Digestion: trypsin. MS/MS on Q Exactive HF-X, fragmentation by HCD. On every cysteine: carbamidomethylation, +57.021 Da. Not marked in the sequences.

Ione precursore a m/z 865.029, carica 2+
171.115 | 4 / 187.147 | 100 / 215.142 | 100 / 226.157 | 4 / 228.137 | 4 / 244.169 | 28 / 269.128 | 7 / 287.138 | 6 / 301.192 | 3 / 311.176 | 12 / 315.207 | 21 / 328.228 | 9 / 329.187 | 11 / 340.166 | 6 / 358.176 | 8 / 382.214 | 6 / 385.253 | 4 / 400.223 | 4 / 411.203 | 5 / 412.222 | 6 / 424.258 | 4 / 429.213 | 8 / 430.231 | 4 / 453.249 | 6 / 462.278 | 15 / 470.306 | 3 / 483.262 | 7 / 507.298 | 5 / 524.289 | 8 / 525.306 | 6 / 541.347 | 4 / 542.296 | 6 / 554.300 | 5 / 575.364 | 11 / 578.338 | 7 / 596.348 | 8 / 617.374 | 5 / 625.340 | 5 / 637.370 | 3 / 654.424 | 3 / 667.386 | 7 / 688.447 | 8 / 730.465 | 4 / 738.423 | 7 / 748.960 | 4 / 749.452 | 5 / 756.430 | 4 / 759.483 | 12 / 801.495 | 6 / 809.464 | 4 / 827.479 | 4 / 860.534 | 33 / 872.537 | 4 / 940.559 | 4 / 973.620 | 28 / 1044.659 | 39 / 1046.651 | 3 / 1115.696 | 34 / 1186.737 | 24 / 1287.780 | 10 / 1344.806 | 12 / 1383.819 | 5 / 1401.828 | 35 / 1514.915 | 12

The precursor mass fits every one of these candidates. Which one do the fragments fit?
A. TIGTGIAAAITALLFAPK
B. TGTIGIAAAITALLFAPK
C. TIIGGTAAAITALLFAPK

Which one? C, TIIGGTAAAITALLFAPK.

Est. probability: 99%
Peaks accounted for: 171.115: internal IG, 187.147: a2, 215.142: b2, 226.157: y2-H2O, 228.137: internal IGG, 244.169: y2, 287.138: internal GGTA, 315.207: y3, 328.228: b3, 329.187: internal IGGT, 385.253: b4, 424.258: b5-H2O, 462.278: y4, 525.306: b6-H2O, 575.364: y5, 596.348: b7-H2O, 667.386: b8-H2O, 688.447: y6, 738.423: b9-H2O, 748.960: y16-H2O 2+, 749.452: y16-NH3 2+, 756.430: b9, 759.483: y7, 860.534: y8, 973.620: y9, 1044.659: y10, 1115.696: y11, 1186.737: y12, 1287.780: y13, 1344.806: y14, 1383.819: y15-H2O, 1401.828: y15, 1514.915: y16